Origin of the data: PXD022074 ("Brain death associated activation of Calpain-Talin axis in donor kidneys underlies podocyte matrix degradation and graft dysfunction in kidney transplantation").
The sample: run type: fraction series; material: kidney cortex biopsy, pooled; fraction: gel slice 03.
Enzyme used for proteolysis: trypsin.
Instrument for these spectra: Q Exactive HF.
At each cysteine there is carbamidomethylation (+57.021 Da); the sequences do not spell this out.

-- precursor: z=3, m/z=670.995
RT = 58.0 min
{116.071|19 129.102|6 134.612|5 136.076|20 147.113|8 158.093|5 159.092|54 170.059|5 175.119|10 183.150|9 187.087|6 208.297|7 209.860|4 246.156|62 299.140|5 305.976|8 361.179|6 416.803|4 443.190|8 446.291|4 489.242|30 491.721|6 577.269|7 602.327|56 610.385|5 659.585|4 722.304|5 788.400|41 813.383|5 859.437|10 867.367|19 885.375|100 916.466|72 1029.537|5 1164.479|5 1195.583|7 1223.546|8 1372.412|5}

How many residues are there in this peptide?
17 residues in total.

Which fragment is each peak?
885.38 (b(7)); 916.47 (y(8)); 246.16 (y(2)); 602.33 (y(5)); 159.09 (immonium W); 788.40 (y(6)); 489.24 (y(4)); 136.08 (immonium Y); 867.37 (b(7)-H2O); 859.44 (y(7)); 175.12 (y(1)); 1223.55 (b(11)); 443.19 (b(7)^2); 491.72 (b(8)^2); 361.18 (y(3)); 1029.54 (y(9)); 299.14 (a(2)); 158.09 (y(1)-NH3)

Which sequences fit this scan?
YYRESADPLGAWLQDAR (confidence 99%)

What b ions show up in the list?
b7, b8 and b11.

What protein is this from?
Plectin (PLEC, Q15149), residues 1348 to 1364.

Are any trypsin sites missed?
The missed-cleavage count is 1, with no cut after R3.

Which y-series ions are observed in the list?
y1, y2, y3, y4, y5, y6, y7, y8 and y9.